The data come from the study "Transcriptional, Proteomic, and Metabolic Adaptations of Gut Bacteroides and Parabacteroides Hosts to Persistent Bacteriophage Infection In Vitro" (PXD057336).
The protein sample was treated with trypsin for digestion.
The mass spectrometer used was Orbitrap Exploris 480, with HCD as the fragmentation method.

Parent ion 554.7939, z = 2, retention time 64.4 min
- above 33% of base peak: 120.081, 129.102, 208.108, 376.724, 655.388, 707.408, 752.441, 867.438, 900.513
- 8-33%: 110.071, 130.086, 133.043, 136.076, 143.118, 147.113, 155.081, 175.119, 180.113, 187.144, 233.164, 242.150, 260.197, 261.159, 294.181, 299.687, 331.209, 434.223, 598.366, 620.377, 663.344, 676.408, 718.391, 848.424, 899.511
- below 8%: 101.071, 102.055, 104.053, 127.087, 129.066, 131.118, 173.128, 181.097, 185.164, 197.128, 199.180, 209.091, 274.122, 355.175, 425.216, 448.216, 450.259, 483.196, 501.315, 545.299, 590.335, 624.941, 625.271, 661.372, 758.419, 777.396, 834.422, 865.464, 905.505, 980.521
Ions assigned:
147.113: y1
260.197: y2
620.377: y6
707.408: y7
867.438: y8
434.223: y8^2
980.521: y9
129.066: b2
242.150: b3
129.102: y1-18
130.086: y1-17
425.216: y8-18^2
101.071: a2
120.081: immonium F
133.043: immonium C(cam)
Best hit: AGLC(+57.02)SGGFVLK (99%)
Modified residues: carbamidomethylation on C4
Monoisotopic mass: 1107.5747 Da
Explained intensity: 39%
Bond coverage: 6 of 10
Protein match: Uncharacterized protein (DWX27_13675, A0A3E4KXT1)
Position in protein: 116-126
Protein's organism: Bacteroides intestinalis
Precursor neutral mass: 1107.573 Da
Order taken from the database: A1-G2, G6-V9
Another precursor seems to contribute: EDFGAMVNVK (2+, m/z 555.27): y5 590.335, y6 661.372, y7 718.391, y8 865.464